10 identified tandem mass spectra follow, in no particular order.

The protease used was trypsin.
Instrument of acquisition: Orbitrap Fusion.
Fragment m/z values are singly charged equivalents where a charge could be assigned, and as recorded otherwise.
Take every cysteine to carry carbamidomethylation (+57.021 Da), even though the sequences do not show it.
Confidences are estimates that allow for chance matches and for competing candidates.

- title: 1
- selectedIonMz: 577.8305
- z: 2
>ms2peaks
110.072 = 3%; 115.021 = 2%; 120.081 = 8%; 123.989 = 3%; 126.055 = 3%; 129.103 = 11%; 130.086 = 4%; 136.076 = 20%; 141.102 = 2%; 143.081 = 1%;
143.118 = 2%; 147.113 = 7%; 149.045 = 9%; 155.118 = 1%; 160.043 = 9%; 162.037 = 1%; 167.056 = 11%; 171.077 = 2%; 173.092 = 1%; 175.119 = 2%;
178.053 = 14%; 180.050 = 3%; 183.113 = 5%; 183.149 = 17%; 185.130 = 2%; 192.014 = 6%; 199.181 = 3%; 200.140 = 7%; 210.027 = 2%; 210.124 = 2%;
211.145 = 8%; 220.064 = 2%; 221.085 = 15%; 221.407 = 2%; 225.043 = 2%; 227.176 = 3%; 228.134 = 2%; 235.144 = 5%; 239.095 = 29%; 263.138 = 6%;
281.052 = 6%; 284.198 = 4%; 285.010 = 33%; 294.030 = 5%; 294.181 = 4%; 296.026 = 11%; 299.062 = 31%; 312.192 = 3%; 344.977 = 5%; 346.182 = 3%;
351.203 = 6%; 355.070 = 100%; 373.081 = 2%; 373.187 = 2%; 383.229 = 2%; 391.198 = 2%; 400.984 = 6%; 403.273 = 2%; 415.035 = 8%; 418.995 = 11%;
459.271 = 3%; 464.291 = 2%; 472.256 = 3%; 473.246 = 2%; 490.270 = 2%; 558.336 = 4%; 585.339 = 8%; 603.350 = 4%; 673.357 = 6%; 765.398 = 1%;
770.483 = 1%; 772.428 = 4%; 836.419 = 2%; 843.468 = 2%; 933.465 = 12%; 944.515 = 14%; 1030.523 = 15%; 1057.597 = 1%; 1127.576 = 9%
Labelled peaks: 175.119: y1, 183.149: a2, 211.145: b2, 284.198: a3, 294.181: b3-H2O, 312.192: b3, 346.182: y4, 383.229: b4, 459.271: y5, 464.291: b5-H2O, 558.336: y6, 673.357: y7, 772.428: y8, 843.468: y9, 944.515: y10, 1057.597: y11
Best match: PLTAVDVLGGGR
Estimated probability: 90%
Also possible: none in contention
Theoretical neutral mass: 1153.6455 Da

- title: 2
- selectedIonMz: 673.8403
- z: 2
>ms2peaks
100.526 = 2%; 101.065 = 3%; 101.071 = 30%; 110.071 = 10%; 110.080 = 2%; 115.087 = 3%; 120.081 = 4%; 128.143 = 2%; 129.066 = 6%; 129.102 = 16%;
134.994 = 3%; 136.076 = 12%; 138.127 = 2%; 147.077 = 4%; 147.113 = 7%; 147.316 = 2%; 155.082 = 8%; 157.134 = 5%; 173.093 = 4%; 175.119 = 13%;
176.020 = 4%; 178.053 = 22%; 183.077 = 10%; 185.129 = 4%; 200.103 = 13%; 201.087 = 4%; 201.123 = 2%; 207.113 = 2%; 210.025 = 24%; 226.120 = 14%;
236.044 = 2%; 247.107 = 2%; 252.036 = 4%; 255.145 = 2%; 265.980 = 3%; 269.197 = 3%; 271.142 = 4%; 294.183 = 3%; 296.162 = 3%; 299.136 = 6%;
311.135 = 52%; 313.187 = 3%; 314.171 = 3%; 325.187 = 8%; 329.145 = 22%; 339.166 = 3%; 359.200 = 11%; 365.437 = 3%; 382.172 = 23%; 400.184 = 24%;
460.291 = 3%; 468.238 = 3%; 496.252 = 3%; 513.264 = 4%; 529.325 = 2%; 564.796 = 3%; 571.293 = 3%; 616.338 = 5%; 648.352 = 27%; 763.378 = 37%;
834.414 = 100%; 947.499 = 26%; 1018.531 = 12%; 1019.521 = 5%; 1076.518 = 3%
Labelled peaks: 101.071: Q immonium, 157.134: int(AI-CO), 173.093: a2, 175.119: y1, 183.077: b2-H2O, 185.129: int(AI), 200.103: int(AQ), 201.087: b2, 271.142: int(AQA), 311.135: b3-H2O, 313.187: int(QAI), 329.145: b3, 382.172: b4-H2O, 400.184: b4, 460.291: y4, 513.264: b5, 564.796: y11-H2O^2, 648.352: y6, 763.378: y7, 834.414: y8, 947.499: y9, 1018.531: y10
Best match: EAQAIAN[+0.9840]GMALTR
Estimated probability: 99%
Also possible: none in contention
Theoretical neutral mass: 1345.6660 Da

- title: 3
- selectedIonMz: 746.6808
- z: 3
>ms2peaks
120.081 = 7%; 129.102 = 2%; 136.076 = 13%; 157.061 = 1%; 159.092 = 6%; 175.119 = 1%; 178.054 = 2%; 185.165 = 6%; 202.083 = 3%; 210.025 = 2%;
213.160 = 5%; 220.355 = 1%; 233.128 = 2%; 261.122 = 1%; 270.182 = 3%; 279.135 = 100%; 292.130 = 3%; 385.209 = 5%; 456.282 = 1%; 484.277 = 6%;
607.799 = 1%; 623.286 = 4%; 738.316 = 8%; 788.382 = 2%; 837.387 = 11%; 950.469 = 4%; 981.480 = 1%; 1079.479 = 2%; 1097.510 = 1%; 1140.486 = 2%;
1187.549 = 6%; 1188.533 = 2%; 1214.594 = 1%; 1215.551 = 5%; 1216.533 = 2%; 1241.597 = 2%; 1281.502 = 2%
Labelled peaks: 120.081: F immonium, 136.076: Y immonium, 175.119: y1, 292.130: b3, 623.286: y5, 738.316: y6, 837.387: y7, 950.469: y8, 1140.486: b10
Best match: AGYFNTDKQDFIVDNNGYR as its M+1 isotope
Estimated probability: 90%
Also possible: none in contention
Theoretical neutral mass: 2236.0185 Da

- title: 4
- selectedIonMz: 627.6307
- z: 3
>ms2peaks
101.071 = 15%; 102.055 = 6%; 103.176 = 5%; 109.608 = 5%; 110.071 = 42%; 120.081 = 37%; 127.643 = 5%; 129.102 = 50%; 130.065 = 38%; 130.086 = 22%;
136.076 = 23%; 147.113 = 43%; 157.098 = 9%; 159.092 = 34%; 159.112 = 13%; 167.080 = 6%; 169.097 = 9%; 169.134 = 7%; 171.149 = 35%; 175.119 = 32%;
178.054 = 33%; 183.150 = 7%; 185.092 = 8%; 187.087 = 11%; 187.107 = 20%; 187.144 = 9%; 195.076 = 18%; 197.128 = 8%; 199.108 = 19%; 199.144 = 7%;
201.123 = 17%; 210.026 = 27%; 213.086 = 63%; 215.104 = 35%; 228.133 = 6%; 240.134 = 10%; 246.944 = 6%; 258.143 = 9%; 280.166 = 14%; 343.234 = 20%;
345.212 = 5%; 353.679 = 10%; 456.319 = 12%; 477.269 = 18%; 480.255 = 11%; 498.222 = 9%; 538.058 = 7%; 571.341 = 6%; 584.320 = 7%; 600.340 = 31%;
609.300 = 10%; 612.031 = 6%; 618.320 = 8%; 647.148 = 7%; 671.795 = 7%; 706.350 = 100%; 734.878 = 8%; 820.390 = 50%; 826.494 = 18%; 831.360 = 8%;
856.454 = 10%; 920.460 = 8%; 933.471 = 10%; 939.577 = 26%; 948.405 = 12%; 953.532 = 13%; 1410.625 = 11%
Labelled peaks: 102.055: a1, 136.076: Y immonium, 159.092: W immonium, 175.119: y1, 187.087: b3^2, 240.134: b2-H2O, 258.143: b2, 353.679: y6^2, 480.255: y4, 609.300: y5, 706.350: y6, 820.390: y7, 933.471: y8, 948.405: b9
Best match: EKN[+0.9840]GSSWSAINPEYAAR
Estimated probability: 90%
Also possible: none in contention
Theoretical neutral mass: 1879.8701 Da

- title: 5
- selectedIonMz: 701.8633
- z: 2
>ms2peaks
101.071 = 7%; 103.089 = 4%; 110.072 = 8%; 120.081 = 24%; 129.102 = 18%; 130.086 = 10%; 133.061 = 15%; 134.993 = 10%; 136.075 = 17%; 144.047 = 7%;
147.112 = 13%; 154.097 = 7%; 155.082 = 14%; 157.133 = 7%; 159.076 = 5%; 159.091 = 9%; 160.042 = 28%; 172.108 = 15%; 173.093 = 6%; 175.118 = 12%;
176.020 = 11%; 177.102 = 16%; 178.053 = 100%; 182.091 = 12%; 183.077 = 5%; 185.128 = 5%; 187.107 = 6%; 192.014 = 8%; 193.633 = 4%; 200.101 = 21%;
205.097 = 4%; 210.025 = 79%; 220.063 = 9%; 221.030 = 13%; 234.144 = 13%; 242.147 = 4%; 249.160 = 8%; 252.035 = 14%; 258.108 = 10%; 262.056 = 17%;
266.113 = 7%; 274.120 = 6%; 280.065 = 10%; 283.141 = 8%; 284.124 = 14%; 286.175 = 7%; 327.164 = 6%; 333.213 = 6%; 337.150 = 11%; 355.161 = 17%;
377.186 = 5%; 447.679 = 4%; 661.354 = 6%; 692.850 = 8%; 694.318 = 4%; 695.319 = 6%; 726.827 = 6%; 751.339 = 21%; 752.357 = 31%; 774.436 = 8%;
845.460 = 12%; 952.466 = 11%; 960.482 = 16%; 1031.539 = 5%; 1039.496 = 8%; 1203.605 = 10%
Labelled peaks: 101.071: a1, 129.102: y1-H2O, 130.086: y1-NH3, 147.112: y1, 172.108: a2, 182.091: b2-H2O, 183.077: b2-NH3, 200.101: b2, 234.144: y2, 258.108: int(AAD), 283.141: b3-H2O, 284.124: b3-NH3, 333.213: y3, 355.161: b4-NH3, 661.354: y6, 692.850: precursor-H2O^2, 774.436: y7, 845.460: y8, 960.482: y9, 1031.539: y10, 1203.605: y12
Best match: QATAADAIEQAVSK
Estimated probability: 99%
Also possible: none in contention
Theoretical neutral mass: 1401.7100 Da
Specificity: one end was not made by the enzyme

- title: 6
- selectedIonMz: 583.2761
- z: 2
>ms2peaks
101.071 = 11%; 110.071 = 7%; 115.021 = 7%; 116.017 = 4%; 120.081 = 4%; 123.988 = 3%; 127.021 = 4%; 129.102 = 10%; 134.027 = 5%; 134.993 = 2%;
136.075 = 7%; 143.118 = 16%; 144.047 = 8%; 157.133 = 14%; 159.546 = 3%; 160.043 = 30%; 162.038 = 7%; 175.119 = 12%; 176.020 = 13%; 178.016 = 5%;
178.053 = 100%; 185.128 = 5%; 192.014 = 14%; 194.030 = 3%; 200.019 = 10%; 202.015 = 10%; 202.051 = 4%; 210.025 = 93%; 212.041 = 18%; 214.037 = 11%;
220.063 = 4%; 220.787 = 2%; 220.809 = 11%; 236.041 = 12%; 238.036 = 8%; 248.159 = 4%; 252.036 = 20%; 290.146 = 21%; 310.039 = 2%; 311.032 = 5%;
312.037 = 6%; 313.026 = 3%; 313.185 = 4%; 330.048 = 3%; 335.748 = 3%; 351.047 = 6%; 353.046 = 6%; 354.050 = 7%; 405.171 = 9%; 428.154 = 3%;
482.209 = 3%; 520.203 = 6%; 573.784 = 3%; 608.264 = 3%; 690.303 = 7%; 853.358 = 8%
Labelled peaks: 101.071: Q immonium, 136.075: Y immonium, 157.133: a2, 175.119: y1, 185.128: b2, 290.146: y2, 313.185: b3, 405.171: y3, 482.209: y8-H2O^2, 520.203: y4, 690.303: y6, 853.358: y7
Best match: ALQYAVDN[+0.9840]DR
Estimated probability: 99%
Also possible: none in contention
Theoretical neutral mass: 1164.5411 Da

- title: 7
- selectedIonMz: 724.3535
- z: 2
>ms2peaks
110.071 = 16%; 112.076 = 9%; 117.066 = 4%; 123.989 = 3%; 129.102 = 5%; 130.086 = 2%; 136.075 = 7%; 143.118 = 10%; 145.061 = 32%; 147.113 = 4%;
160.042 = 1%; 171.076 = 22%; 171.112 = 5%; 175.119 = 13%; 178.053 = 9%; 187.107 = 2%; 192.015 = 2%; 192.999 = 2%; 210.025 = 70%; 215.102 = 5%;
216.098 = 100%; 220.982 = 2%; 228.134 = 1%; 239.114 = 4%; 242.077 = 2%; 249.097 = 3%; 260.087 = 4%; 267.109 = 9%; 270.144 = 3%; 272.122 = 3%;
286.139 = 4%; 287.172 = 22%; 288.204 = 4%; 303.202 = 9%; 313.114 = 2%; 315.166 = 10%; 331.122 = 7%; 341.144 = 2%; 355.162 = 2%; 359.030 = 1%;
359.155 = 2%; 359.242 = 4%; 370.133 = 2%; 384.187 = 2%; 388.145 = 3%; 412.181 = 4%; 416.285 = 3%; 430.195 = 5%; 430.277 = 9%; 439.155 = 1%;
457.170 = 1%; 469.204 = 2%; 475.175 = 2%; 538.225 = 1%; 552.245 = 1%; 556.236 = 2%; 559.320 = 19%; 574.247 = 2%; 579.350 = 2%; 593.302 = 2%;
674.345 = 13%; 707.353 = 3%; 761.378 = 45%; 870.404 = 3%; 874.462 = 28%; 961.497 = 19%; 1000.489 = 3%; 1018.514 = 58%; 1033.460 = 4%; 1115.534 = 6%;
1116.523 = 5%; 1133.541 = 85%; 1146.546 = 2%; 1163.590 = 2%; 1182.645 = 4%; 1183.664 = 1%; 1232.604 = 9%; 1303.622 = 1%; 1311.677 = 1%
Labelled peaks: 117.066: a2, 143.118: int(AV-CO), 145.061: b2, 171.112: int(AV), 175.119: y1, 187.107: int(VD-CO), 215.102: int(VD), 216.098: b3, 228.134: int(GAV), 242.077: int(DGS-H2O), 260.087: int(DGS), 272.122: int(VDG), 286.139: int(AVD), 287.172: a4, 288.204: y2, 315.166: b4, 359.155: int(VDGS), 359.242: y3, 412.181: b5-H2O, 430.195: b5, 430.277: y4, 469.204: b6-H2O, 556.236: b7-H2O, 559.320: y5, 574.247: b7, 674.345: y6, 761.378: y7, 874.462: y8, 961.497: y9, 1018.514: y10, 1115.534: y11-H2O, 1116.523: y11-NH3, 1133.541: y11, 1232.604: y12
Best match: SGAVDGSLSDEAALR
Estimated probability: 99%
Also possible: none in contention
Theoretical neutral mass: 1446.6951 Da
Specificity: one end was not made by the enzyme

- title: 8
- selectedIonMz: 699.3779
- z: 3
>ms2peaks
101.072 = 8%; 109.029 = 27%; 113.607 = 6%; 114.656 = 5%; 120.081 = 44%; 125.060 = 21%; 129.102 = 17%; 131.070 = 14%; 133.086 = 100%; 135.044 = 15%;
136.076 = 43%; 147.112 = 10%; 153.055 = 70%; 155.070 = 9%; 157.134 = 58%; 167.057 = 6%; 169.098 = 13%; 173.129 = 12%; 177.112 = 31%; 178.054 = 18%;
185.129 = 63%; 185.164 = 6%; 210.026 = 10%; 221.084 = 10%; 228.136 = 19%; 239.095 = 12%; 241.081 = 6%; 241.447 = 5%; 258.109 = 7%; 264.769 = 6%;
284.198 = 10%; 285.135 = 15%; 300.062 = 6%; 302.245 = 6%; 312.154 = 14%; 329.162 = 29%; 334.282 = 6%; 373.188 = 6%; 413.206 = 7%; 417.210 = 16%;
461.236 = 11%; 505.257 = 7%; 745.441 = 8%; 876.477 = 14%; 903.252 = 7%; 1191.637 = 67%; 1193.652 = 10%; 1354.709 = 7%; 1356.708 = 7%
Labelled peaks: 101.072: Q immonium, 120.081: F immonium, 129.102: y1-H2O, 136.076: Y immonium, 147.112: y1, 157.134: a2, 185.129: b2, 284.198: b3, 461.236: int(SIYP), 745.441: y6, 876.477: y7, 1191.637: y10, 1354.709: y11
Best match: ALVQESIYPAFMEEVLKK as its M+1 isotope
Estimated probability: 90%
Also possible: none in contention
Theoretical neutral mass: 2094.1071 Da

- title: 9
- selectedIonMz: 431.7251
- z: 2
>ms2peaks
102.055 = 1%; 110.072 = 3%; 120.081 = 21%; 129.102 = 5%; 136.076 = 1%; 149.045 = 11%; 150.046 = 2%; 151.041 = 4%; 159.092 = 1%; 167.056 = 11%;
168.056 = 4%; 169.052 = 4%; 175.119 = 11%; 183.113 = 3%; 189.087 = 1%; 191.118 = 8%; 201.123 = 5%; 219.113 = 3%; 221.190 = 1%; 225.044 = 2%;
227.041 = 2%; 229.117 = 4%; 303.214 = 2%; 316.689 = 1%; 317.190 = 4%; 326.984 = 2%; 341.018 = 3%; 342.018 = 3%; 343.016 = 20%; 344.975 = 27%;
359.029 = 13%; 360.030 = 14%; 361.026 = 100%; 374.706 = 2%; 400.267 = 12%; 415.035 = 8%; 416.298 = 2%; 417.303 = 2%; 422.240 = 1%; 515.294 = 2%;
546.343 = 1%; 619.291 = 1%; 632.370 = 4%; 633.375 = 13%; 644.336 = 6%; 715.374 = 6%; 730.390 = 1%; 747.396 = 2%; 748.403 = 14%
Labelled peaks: 102.055: E immonium, 120.081: F immonium, 175.119: y1, 191.118: a2, 219.113: b2, 303.214: y2, 400.267: y3, 515.294: y4, 644.336: y5, 715.374: y6
Best match: FAEDPKR
Estimated probability: 95%
Also possible: none in contention
Theoretical neutral mass: 861.4345 Da
Specificity: one end was not made by the enzyme

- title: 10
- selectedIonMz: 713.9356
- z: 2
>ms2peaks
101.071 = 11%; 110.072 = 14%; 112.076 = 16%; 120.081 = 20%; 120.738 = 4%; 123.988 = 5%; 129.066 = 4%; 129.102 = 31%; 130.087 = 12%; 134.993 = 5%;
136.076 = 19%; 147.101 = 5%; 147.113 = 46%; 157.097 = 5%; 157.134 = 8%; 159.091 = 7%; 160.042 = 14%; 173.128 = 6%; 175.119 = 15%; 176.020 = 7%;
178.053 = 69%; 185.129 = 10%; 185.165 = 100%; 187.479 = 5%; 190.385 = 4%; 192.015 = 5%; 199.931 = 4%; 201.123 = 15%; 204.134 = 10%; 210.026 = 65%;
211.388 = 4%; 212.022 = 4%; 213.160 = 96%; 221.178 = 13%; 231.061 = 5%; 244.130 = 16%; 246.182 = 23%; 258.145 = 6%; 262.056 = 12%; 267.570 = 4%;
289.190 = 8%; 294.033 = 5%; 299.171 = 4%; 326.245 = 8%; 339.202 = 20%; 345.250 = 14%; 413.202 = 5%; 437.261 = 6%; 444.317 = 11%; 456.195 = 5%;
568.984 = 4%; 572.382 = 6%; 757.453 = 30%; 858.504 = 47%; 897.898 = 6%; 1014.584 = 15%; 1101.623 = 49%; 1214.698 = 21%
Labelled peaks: 101.071: Q immonium, 129.102: y1-H2O, 130.087: y1-NH3, 147.113: y1, 173.128: int(LS-CO), 185.165: a2, 201.123: int(LS), 213.160: b2, 244.130: int(SK[+27.9949]), 246.182: y2, 258.145: int(K[+27.9949]T), 326.245: b3, 345.250: y3, 444.317: y4, 572.382: y5, 757.453: y7, 858.504: y8, 1014.584: y9, 1101.623: y10, 1214.698: y11
Best match: LVLSK[+27.9949]TGQQVVVK
Estimated probability: 90%
Also possible: none in contention
Theoretical neutral mass: 1425.8555 Da